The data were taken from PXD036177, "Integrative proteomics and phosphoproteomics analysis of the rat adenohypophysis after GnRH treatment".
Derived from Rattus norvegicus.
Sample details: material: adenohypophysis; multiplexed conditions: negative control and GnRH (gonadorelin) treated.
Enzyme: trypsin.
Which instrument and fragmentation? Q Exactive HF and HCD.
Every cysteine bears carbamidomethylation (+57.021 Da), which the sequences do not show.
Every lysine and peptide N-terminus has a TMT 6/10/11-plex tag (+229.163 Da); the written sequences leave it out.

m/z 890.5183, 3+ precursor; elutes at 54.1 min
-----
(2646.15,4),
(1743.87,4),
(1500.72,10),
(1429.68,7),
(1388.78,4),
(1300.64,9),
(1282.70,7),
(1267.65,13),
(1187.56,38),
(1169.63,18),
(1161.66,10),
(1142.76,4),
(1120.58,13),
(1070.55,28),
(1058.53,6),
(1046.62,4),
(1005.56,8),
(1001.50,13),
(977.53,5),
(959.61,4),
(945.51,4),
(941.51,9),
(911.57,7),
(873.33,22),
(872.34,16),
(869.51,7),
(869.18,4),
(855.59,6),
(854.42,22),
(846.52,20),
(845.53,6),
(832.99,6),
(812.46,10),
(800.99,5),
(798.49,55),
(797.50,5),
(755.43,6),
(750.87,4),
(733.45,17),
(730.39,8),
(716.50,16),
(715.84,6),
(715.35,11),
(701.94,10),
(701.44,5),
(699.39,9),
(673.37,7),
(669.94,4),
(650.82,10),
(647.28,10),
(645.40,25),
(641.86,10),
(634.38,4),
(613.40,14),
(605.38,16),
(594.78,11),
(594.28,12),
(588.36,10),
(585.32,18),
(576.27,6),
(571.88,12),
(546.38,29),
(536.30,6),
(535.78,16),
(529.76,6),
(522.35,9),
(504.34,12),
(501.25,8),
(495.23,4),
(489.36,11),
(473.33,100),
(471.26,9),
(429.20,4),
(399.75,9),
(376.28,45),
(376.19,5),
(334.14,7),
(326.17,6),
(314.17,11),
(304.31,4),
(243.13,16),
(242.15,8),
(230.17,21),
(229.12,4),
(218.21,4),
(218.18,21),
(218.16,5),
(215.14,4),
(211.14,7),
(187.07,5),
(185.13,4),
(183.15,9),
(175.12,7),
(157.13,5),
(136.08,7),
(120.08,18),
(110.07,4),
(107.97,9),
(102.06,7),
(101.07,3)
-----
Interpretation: KIETIVM[Oxidation]IFDCEGLGLK
Match confidence: very strong
Next best: none
PTMs: oxidation on M7
Bond coverage: 11 of 16
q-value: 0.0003
Stretches of unproven order: K1-I5, G13-L14
Interpreted peaks: 102.06 = imm E; 120.08 = imm F; 230.17 = intact tag; 376.19 = int IFD; 376.28 = y1; 489.36 = y2; 522.35 = b5++; 546.38 = y3; 571.88 = b6++; 645.40 = b7++; 701.94 = b8++; 832.99 = b10++; 845.53 = y6; 869.18 = p-CH4SO+++; 869.51 = p-CH4SO+++ iso1; 977.53 = b12++; 1005.56 = y7; 1120.58 = y8; 1142.76 = b6; 1267.65 = y9
Apparently also in the isolation window: PTAAELEEVLQVNSLIQTQK, 3+, precursor 890.51. Ions: 504.34 = y2; 605.38 = y3; 699.39 = b5; 733.45 = y4; 846.52 = y5; 941.51 = b7; 959.61 = y6; 1169.63 = b9; 1282.70 = b10